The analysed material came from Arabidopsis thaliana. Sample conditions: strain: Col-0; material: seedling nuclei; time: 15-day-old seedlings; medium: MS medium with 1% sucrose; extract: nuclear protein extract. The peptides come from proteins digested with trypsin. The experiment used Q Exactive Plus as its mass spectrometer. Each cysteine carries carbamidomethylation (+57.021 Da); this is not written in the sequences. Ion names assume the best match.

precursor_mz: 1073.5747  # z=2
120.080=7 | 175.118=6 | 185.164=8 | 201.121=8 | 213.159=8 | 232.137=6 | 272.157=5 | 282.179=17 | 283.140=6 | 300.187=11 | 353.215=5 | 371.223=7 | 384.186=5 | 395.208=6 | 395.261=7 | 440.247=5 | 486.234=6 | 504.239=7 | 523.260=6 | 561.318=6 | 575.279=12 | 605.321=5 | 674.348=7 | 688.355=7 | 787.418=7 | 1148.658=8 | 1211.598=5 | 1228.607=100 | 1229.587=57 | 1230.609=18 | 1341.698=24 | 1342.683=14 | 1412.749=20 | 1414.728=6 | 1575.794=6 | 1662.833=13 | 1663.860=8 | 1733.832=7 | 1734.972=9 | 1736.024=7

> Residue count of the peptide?
The peptide has 19 residues.

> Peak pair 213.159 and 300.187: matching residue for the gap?
Taking the difference yields 87.028, in agreement with serine (S), residue mass 87.032.

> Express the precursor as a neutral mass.
2145.135 Da, calculated as (m/z − 1.00728) × 2.

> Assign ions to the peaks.
* 120.08 = imm F
* 175.12 = y_1
* 185.16 = a_2
* 201.12 = int(IS)
* 213.16 = b_2
* 232.14 = y_2
* 282.18 = b_3-H2O
* 300.19 = b_3
* 395.21 = y_3
* 395.26 = b_4-H2O
* 523.26 = y_4
* 1211.60 = y_10-NH3
* 1228.61 = y_10
* 1341.70 = y_11
* 1412.75 = y_12
* 1575.79 = y_13
* 1662.83 = y_14
* 1733.83 = y_15

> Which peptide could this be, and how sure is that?
VISIASYALPFFNSLQYGR, 99%

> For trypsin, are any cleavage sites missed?
Missed sites: 0.

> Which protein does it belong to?
Protein TIC 20-II, chloroplastic (TIC20-II, O82251), residues 61 to 79; number of other genes with the same peptide: 1.

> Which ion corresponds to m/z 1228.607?
The identity of the m/z 1228.607 peak is y_10: the last 10 residues (PFFNSLQYGR), charge 1+.

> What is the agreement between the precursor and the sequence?
Since the calculated m/z is 1073.5702, the error works out to +4.2 ppm.